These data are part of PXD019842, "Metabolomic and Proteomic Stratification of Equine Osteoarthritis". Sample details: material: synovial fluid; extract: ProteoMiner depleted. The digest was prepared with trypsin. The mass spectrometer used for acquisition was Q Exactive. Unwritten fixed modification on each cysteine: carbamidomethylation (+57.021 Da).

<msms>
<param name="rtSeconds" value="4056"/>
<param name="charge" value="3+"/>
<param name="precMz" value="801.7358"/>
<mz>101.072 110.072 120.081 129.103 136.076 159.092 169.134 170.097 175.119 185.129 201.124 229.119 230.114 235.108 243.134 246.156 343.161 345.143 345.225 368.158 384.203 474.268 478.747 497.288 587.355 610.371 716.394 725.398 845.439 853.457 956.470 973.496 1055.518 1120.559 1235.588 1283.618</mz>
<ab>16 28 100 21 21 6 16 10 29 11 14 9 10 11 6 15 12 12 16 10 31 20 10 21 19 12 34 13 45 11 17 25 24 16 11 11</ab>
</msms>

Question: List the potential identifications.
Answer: FVHLLDQSDLDFQEELEVAR
Match confidence: 99%

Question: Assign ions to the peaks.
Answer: 175.119 y1; 246.156 y2; 345.225 y3; 474.268 y4; 587.355 y5; 716.394 y6; 845.439 y7; 973.496 y8; 1120.559 y9; 1235.588 y10; 384.203 b3; 497.288 b4; 610.371 b5; 725.398 b6; 853.457 b7; 1055.518 b9; 1283.618 b11; 956.470 y8-NH3; 201.124 int(LD-CO); 229.119 int(LD); 243.134 int(EL); 101.072 immonium Q; 110.072 immonium H; 120.081 immonium F

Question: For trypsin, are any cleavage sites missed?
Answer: Zero.

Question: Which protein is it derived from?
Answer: IQ motif containing GTPase activating protein 2 (IQGAP2, F6V6L8), residues 786 to 805.

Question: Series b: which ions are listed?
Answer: b3, b4, b5, b6, b7, b9 and b11.

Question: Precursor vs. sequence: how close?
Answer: That is an error of +4.2 ppm, since the calculated m/z is 801.7324.